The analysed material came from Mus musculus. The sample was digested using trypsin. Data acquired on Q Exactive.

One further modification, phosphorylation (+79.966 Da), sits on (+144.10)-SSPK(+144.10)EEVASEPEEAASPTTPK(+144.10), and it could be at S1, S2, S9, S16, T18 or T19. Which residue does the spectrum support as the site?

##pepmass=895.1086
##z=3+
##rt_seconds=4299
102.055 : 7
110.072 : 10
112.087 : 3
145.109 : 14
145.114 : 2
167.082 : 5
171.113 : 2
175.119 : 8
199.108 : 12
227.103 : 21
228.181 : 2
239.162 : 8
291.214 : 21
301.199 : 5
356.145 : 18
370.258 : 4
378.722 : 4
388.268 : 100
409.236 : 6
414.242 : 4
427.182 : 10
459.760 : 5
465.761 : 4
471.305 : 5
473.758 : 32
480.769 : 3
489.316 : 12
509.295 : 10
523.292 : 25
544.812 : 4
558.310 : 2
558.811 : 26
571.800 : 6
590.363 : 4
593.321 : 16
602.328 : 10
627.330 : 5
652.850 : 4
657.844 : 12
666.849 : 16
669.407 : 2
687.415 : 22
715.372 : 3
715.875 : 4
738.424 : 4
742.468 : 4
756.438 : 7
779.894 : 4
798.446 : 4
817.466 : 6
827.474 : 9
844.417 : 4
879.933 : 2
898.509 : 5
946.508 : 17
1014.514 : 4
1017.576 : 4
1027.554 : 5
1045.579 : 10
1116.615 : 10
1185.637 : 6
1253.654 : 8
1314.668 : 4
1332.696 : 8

With the modification on S16 there is a fit to y4 at 590.363 and y5 at 687.415; with it on T18 there is not. The observation of y3 at 489.316, y4 at 590.363 and y5 at 687.415 is consistent with S16 and inconsistent with T19. b9 2+ at 602.328, b10 2+ at 666.849 and b10 at 1332.696 can be explained by S16 but not by S9. The answer is S16, corresponding to (+144.10)-SSPK(+144.10)EEVASEPEEAAS(+79.97)PTTPK(+144.10).

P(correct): 0.99
Fragment annotation:
mz,ion
102.055,immonium E
145.109,whole tag
171.113,int. VA
199.108,int. PT
227.103,int. EP
291.214,y1
356.145,int. EPE
370.258,y2-H2O
378.722,y6-H3PO4 2+
388.268,y2
409.236,b5 2+
414.242,y7-H3PO4 2+
427.182,int. PEEA
471.305,y3-H2O
473.758,b6 2+
489.316,y3
523.292,b7 2+
558.811,b8 2+
590.363,y4
593.321,b9-H2O 2+
602.328,b9 2+
627.330,y11-H3PO4 2+
657.844,b10-H2O 2+
666.849,b10 2+
669.407,y5-H2O
687.415,y5
715.372,b11 2+
715.875,b11 2+ 13C
756.438,y6-H3PO4
779.894,b12 2+
798.446,int. PK(+144.10)EEVA
817.466,b5
827.474,y7-H3PO4
844.417,b13 2+
879.933,b14 2+
898.509,y8-H3PO4
946.508,b6
1017.576,a7
1045.579,b7
1116.615,b8
1185.637,b9-H2O
1253.654,y11-H3PO4
1314.668,b10-H2O
1332.696,b10